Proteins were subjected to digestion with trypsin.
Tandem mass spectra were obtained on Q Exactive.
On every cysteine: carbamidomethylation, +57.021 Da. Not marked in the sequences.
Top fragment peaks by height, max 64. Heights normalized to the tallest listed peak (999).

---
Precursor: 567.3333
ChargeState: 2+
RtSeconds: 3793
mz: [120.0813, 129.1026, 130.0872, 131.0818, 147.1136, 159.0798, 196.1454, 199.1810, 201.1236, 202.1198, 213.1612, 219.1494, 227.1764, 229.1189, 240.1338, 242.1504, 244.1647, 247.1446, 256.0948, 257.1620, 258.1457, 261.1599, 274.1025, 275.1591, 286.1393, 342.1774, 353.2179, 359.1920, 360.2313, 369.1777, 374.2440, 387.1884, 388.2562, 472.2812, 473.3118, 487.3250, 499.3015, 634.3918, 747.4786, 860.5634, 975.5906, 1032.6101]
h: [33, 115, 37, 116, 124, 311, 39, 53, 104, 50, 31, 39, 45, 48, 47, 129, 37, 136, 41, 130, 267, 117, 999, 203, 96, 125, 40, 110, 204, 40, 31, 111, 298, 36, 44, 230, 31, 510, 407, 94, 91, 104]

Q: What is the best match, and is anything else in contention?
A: TGDLLFVLQK
Conf.: confident

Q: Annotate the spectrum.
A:
147.1136	y_1 +K
388.2562	y_3 +LQ
487.3250	y_4 +V
634.3918	y_5 +F
747.4786	y_6 +L
374.2440	y_6²⁺
860.5634	y_7 +L
975.5906	y_8 +D
1032.6101	y_9 +G
274.1025	b_3 +TGD
387.1884	b_4 +L
129.1026	y_1-H2O
130.0872	y_1-NH3
257.1620	y_2-H2O
258.1457	y_2-NH3
256.0948	b_3-H2O
369.1777	b_4-H2O
131.0818	a_2
359.1920	a_4
199.1810	internal LL-CO
201.1236	internal DL-CO
213.1612	internal VL
219.1494	internal FV-CO
227.1764	internal LL
229.1189	internal DL
242.1504	internal LQ
247.1446	internal FV
261.1599	internal LF
286.1393	internal GDL
360.2313	internal LFV
473.3118	internal LLFV
120.0813	imm(F)

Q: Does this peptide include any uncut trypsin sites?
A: Zero.

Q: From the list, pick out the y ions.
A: y1, y3, y4, y5, y6, y7, y8 and y9.

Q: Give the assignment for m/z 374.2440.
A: The peak at m/z 374.2440 is assigned to y_6²⁺, which represents the last 6 residues (LFVLQK), charge 2+.

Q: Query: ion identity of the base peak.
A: m/z 274.1025 = b_3; the first 3 residues (TGD), charge 1+.